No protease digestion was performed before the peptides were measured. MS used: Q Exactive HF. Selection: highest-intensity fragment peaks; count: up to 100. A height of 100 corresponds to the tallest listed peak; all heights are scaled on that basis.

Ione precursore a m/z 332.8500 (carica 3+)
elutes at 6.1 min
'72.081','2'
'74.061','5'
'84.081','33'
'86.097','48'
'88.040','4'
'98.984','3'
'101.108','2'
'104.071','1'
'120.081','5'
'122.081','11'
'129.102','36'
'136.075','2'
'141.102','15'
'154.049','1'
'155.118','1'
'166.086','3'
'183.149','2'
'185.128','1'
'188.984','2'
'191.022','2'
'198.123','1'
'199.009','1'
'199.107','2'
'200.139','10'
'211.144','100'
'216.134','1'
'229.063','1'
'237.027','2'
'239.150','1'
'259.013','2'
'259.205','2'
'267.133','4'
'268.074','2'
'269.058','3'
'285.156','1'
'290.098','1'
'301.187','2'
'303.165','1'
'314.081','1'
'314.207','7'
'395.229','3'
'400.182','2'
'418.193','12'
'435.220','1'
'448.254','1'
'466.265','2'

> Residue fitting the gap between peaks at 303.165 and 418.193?
The match is aspartate (D): gap 115.028, residue mass 115.027.

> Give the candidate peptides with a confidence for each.
KSSDIAKTF
Probability: 0.99

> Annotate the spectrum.
74.06 (immonium T); 84.08 (immonium K-NH3); 86.10 (immonium L/I); 88.04 (immonium D); 101.11 (a1); 120.08 (immonium F); 166.09 (y1); 198.12 (b2-H2O); 199.11 (b2-NH3); 216.13 (b2); 267.13 (y2); 285.16 (b3-H2O); 290.10 (internal-SSD); 301.19 (internal-AKT); 303.17 (b3); 395.23 (y3); 400.18 (b4-H2O); 418.19 (b4); 448.25 (y4-H2O); 466.27 (y4)

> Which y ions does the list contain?
y1, y2, y3 and y4.

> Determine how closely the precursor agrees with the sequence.
Referenced to the computed m/z of 332.8502, the error is -0.6 ppm.

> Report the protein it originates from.
Plastin-3 (PLS3, P13797), residues 85 to 93.